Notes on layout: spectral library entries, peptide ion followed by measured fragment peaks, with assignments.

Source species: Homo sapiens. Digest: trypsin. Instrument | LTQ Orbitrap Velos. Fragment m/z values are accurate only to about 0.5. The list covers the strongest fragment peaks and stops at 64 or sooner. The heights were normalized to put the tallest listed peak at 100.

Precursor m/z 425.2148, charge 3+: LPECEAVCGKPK
```
128.98, 1
183.02, 3 = a2
211.02, 7 = b2
226.08, 2
244.07, 5 = y2
266.72, 23 = y5^2+
307.53, 3
316.35, 11 = y6^2+
322.16, 2
330.15, 1
351.67, 4 = y7^2+
357.92, 3
366.52, 1
371.64, 7 = b7^2+
372.17, 3 = y3
387.69, 31 = y11^3+
388.34, 2
402.26, 1
407.13, 1
408.06, 2
411.40, 1
413.40, 2
413.91, 1
416.21, 2 = y8^2+
416.89, 3
467.87, 5 = y9^2+
514.20, 4 = y5-H2O
515.22, 2
523.17, 3 = y10-H2O^2+
523.76, 1
532.23, 100 = y5
533.17, 21 = y5 iso1
534.16, 5
572.07, 8 = b5 or y11-H2O^2+
573.07, 6
573.76, 1
580.72, 67 = y11^2+
581.39, 52
631.28, 3 = y6
632.29, 2
643.21, 56 = b6
644.15, 18 = b6 iso1
645.18, 4
724.23, 2
742.28, 11 = b7
743.27, 4 = b7 iso1
744.29, 1
```
Assignment confidence: secure, 99%